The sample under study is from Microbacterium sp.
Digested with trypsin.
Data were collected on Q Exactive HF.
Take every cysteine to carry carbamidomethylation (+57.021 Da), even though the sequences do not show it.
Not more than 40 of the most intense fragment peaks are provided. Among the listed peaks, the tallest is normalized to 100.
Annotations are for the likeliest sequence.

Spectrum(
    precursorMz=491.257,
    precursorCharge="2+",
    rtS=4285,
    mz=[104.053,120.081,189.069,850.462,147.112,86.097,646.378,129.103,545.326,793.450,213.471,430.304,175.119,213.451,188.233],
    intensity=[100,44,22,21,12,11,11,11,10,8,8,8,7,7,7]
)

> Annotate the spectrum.
y1 +K 147.11
y4 +ALV 430.30
y5 +D 545.33
y6 +T 646.38
y7 +F 793.45
y8 +G 850.46
b2 +MG 189.07
y1-H2O 129.10
L/I immonium 86.10
M immonium 104.05
F immonium 120.08

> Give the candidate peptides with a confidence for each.
MGFTDALVK
Confidence in the match: 99%

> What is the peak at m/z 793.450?
That peak, m/z 793.450, is y7: the last 7 residues (FTDALVK), charge 1+.